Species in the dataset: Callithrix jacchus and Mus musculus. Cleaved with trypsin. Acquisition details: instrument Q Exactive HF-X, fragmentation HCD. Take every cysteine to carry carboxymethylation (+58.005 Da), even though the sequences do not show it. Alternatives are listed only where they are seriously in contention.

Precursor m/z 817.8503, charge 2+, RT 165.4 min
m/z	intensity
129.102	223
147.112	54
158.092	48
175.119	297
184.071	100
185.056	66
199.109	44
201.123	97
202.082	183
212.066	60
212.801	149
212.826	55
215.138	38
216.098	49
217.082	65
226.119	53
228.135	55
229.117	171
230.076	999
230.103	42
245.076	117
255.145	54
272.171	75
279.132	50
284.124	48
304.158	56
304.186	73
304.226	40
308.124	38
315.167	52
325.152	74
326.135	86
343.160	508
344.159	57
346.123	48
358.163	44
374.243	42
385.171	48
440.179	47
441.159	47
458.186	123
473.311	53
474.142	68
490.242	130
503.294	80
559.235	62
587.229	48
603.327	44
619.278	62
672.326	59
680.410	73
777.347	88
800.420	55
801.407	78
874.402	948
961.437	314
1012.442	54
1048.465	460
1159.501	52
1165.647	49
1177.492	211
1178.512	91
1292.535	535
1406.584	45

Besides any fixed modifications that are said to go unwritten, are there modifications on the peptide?
None to report.

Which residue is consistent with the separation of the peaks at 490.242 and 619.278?
A residue mass of 129.043, that of glutamate (E), matches the observed gap of 129.036.

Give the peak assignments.
y_1-NH3+: 158.092
y_1+: 175.119
internal DI-CO: 201.123
a_2+: 202.082
b_2-H2O+: 212.066
internal ES: 217.082
internal DI: 229.117
b_2+: 230.076
internal DE: 245.076
y_2+: 304.158
a_3+: 315.167
b_3-H2O+: 325.152
b_3-NH3+: 326.135
b_3+: 343.160
internal IDE: 358.163
internal PGTE: 385.171
b_4-H2O+: 440.179
b_4-NH3+: 441.159
b_4+: 458.186
y_3+: 490.242
a_5+: 559.235
b_5+: 587.229
y_4+: 619.278
y_6+: 777.347
y_7+: 874.402
y_8+: 961.437
y_9+: 1048.465
y_10-H2O+: 1159.501
y_11+: 1292.535

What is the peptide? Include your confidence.
NDIDESSPGTEWER
Reliability: confident, 99%

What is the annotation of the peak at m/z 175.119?
That peak, m/z 175.119, is y_1+: the last residue (R), charge 1+.

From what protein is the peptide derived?
Clathrin light chain A (Clta, O08585, Mus musculus), residues 187 to 200 (other genes whose proteins hold it: 1).

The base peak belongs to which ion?
The annotation at m/z 230.076 is b_2+, which stands for the first 2 residues (ND), charge 1+.

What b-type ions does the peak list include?
b2, b3, b4 and b5.